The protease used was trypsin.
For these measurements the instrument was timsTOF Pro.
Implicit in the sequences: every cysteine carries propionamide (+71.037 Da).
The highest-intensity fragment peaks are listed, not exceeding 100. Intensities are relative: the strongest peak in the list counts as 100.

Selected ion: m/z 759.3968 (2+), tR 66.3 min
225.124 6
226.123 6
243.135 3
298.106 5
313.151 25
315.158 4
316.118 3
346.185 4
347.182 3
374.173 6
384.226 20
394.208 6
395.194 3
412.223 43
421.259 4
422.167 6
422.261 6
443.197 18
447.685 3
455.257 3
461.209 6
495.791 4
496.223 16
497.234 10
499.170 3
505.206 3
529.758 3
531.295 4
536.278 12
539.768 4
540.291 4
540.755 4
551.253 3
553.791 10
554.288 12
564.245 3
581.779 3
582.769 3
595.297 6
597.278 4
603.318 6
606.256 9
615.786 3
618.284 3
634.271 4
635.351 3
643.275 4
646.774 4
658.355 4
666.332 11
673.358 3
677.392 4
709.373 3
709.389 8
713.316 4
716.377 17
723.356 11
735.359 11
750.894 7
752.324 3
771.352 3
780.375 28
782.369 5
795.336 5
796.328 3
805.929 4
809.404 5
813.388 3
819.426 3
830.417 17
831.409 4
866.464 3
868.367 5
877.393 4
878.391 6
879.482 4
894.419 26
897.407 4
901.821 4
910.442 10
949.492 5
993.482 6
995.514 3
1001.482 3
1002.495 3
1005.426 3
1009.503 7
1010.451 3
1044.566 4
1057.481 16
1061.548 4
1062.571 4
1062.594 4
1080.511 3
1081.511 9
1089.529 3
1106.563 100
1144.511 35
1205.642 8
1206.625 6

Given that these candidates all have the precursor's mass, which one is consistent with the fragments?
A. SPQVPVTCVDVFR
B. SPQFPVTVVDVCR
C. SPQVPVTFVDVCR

A = SPQVPVTCVDVFR. Matching b and y ions: 13 for A, 3 for B and 10 for C.

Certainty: very strong, 99%
Annotation: 1106.563 y9, 412.223 b4, 313.151 b3, 384.226 a4, 554.288 y9++ iso1, 536.278 y4, 553.791 y9++, 910.442 y7, 1205.642 y10, 709.389 b7, 750.894 parent-NH3++, 1009.503 y8, 394.208 b4-H2O, 603.318 y10++, 809.404 y6, 658.355 y11-H2O++, 421.259 y3, 635.351 y5, 1080.511 b10-NH3, 1089.529 y9-NH3, 395.194 b4-NH3